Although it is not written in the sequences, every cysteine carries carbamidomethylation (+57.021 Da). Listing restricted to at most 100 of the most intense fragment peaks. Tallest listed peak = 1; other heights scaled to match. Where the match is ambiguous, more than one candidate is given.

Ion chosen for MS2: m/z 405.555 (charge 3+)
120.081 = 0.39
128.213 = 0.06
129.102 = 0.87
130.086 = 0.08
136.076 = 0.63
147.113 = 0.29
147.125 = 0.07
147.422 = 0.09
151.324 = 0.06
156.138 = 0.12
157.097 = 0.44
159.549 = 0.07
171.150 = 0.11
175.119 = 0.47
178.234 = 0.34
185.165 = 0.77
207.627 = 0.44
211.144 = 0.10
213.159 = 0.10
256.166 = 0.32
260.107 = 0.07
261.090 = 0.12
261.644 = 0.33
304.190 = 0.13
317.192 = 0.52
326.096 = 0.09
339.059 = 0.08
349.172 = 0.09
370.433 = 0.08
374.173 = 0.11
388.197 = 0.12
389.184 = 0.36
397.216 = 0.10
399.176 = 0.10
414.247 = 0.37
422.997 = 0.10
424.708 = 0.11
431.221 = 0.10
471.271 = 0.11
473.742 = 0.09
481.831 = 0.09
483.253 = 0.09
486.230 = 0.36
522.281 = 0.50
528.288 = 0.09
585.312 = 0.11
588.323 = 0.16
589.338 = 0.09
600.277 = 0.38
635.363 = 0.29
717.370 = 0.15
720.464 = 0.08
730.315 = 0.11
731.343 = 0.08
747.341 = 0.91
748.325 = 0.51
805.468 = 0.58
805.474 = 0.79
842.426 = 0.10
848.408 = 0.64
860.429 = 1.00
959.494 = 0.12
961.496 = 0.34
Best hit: VGVVIFNHSDK [near certain, 99%]
PTMs: none
Theoretical neutral mass: 1213.6455 Da
Share of listed intensity explained: 34%
Bonds covered: 8 of 10
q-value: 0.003
Peptide ends: one end was not made by the enzyme
Stretches of unproven order: V1-G2, S9-D10
What each peak is: 120.081 [F immonium], 129.102 [a_2+], 130.086 [y_1-NH3+], 147.113 [y_1+], 157.097 [b_2+], 256.166 [b_3+], 349.172 [y_3+], 374.173 [y_6++], 399.176 [FNH internal], 486.230 [y_4+], 600.277 [y_5+], 730.315 [y_6-NH3+], 747.341 [y_6+], 860.429 [y_7+], 959.494 [y_8+]

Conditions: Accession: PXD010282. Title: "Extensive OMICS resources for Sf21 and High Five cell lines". The study's record names Spodoptera frugiperda and Trichoplusia ni. Sample conditions: strain: High Five; material: cells; extract: tryptic peptides, high pH reversed-phase prefractionated; method: MaxQuant Andromeda peak list, HCD FTMS. Proteins were cut into peptides with trypsin. The software merged each recognised isotope cluster into one peak at charge 1.